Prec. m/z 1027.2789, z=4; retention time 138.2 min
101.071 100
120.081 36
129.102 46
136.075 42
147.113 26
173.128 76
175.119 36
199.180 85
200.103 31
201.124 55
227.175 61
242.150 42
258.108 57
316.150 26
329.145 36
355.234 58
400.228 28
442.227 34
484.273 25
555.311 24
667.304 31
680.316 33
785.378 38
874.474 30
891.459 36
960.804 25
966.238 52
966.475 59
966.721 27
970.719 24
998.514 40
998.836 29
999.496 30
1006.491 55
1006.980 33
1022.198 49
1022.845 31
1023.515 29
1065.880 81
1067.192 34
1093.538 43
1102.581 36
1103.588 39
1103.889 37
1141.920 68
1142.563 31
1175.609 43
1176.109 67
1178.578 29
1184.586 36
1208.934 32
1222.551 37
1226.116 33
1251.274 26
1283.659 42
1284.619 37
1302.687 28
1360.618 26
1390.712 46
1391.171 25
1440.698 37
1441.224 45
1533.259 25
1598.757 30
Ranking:
1. ILQEAQNLMALTN(deam)VDTPLKGGLNTPLHESDFSGVTPQR (prob. 55%)
2. ILQEAQNLMALTNVDTPLKGGLN(deam)TPLHESDFSGVTPQR (prob. 25%)
3. ILQEAQN(deam)LMALTNVDTPLKGGLNTPLHESDFSGVTPQR (prob. 10%)
4. ILQEAQ(deam)NLMALTNVDTPLKGGLNTPLHESDFSGVTPQR (prob. 5%)
These differ only in where the modification sits.
From protein: Cell division cycle 5-like protein (CDC5L, Q99459)
Fragment assignments (best match): 101.071 (imm(Q)); 199.180 (a2); 173.128 (int(VT-CO)); 1141.920 (y32^3); 1176.109 (y22^2 iso1); 227.175 (b2); 355.234 (b3); 258.108 (int(QE)); 1006.491 (y9); 201.124 (int(VT)); 1390.712 (y26^2); 1441.224 (y27^2); 1093.538 (y10); 1175.609 (y22^2); 242.150 (int(LQ)); 1283.659 (y24^2); 785.378 (y14^2); 1103.889 (y31^3); 1222.551 (y11); 175.119 (y1); 120.081 (imm(F)); 1184.586 (y33^3); 329.145 (int(QEA)); 891.459 (y8); 442.227 (int(LQEA)); 1226.116 (y23^2); 680.316 (y12^2); 200.103 (int(AQ)); 1023.515 (b9-H2O); 998.836 (y28^3); 400.228 (y3); 316.150 (int(TN(deam)V)); 1251.274 (y35^3); 484.273 (b4); 1533.259 (y29^2); 555.311 (b5)

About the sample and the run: The origin of the sample is Homo sapiens. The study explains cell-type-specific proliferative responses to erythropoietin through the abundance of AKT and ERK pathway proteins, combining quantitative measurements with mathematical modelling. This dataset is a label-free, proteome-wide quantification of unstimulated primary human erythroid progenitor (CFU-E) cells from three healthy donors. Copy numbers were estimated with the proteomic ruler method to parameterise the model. Protease for the digest: trypsin. The spectra were recorded with HCD fragmentation.